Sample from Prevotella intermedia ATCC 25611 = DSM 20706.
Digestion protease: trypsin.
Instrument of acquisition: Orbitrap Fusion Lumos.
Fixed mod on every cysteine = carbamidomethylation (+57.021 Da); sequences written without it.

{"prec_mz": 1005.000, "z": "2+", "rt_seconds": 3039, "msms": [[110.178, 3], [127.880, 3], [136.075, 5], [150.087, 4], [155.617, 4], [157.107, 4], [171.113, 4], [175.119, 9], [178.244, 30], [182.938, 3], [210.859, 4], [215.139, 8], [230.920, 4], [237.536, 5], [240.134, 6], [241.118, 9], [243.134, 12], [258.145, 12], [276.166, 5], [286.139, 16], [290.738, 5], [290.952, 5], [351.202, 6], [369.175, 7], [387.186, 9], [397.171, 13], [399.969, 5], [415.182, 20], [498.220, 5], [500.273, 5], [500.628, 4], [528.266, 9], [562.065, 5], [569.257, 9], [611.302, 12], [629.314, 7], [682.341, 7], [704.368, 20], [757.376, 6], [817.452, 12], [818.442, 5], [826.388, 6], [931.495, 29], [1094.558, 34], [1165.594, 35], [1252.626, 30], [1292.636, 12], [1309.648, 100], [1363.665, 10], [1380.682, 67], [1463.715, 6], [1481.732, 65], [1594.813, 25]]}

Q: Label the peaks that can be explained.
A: 175.119: y(1) +R; 276.166: y(2) +T; 704.368: y(6); 817.452: y(7) +L; 931.495: y(8) +N; 1094.558: y(9) +Y; 1165.594: y(10) +A; 1252.626: y(11) +S; 1309.648: y(12) +G; 1380.682: y(13) +A; 1481.732: y(14) +T; 1594.813: y(15) +L; 286.139: b(3) +N(deam)GL; 415.182: b(4) +E; 528.266: b(5) +L; 629.314: b(6) +T; 757.376: b(8) +AG; 157.107: y(1)-H2O; 1363.665: y(13)-NH3; 1463.715: y(14)-H2O; 397.171: b(4)-H2O; 611.302: b(6)-H2O; 682.341: b(7)-H2O; 826.388: b(9)-H2O; 258.145: a(3); 387.186: a(4); 500.273: a(5); 171.113: internal GL; 215.139: internal LT; 243.134: internal LE; 136.075: imm Y

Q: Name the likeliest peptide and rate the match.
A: N(deam)GLELTAGSAYNLSNNLTR [high]

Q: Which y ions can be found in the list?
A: y1, y2, y6, y7, y8, y9, y10, y11, y12, y13, y14 and y15.

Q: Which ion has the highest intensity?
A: m/z 1309.648 = y(12); the last 12 residues (GSAYNLSNNLTR), charge 1+.

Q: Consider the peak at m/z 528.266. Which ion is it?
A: For m/z 528.266, the assignment is b(5): the first 5 residues (NGLEL), charge 1+.